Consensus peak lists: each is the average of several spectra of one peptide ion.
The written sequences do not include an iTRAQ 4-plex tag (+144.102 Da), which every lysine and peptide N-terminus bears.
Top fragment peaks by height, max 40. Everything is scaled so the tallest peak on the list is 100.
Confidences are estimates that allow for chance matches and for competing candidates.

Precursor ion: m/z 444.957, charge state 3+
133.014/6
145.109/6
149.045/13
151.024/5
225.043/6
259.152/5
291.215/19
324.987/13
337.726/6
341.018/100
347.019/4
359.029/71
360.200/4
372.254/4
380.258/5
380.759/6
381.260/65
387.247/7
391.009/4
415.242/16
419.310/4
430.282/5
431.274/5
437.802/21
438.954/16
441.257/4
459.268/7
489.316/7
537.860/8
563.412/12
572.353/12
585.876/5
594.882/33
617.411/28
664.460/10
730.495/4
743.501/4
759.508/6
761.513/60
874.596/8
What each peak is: 145.11 [tag ion] | 259.15 [b1] | 291.22 [y1] | 360.20 [b2] | 372.25 [y4-18^2+] | 381.26 [y4^2+] | 431.27 [a3] | 437.80 [y5^2+] | 438.95 [p-18^3+] | 441.26 [b3-18] | 459.27 [b3] | 537.86 [y7^2+] | 563.41 [y2] | 572.35 [b4] | 664.46 [y3] | 743.50 [y4-18] | 761.51 [y4] | 874.60 [y5]
Top candidate: NTVIPTKK
Confidence: near certain, 99%
Other possibilities: none in contention
Chemical formula: C52[13C]9H109N14[15N]3O15
Matched intensity: 43%
Order not shown by the fragments: none

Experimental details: Material from Plasmodium falciparum was analysed. Peptides were fragmented with HCD.